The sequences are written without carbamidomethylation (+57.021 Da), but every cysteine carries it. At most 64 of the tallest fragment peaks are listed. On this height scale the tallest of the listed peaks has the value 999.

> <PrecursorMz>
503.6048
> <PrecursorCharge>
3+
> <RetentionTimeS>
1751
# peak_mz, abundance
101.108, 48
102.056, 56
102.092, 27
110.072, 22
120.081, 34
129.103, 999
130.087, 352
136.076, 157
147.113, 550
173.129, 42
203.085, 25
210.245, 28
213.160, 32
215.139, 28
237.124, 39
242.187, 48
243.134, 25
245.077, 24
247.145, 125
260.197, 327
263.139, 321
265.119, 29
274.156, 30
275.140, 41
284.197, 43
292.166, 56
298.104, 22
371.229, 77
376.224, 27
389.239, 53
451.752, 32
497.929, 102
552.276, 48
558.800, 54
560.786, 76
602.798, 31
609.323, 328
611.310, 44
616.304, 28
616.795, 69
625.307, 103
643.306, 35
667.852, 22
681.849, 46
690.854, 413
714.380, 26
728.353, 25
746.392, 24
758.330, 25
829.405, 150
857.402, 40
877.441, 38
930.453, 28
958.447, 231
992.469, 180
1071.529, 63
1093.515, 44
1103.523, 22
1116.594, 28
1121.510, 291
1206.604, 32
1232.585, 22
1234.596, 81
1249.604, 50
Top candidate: KYTVDRLEDEIK (99%)
Mods: none | Calculated mass: 1507.7882 Da | Mass error: +2.9 ppm | Matched intensity: 67% | Backbone bonds with an ion: 8 of 11 | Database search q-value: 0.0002
Identified fragments:
101.108: a1
102.056: Imm-E
129.103: y1-H2O
130.087: y1-NH3
136.076: Imm-Y
147.113: y1
215.139: int LE-CO
237.124: int YT-CO
242.187: y2-H2O
243.134: int LE
245.077: int ED
260.197: y2
265.119: int YT
274.156: b2-H2O
275.140: b2-NH3
292.166: b2
371.229: y3-H2O
389.239: y3
451.752: y7(2+)
497.929: precursor-NH3(3+)
552.276: b9-NH3(2+)
558.800: y9(2+)
560.786: b9(2+)
609.323: y10(2+)
616.304: b10-H2O(2+)
616.795: b10-NH3(2+)
625.307: b10(2+)
681.849: b11(2+)
690.854: y11(2+)
746.392: y6
1116.594: y9
1232.585: b10-NH3
1249.604: b10

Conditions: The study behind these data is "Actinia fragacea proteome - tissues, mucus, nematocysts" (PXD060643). Material from Actinia fragacea was analysed. Recorded for this sample: extract: SDT buffer protein extract, trypsin digest. Digested with trypsin. Spectra from Q Exactive HF, fragmentation method HCD.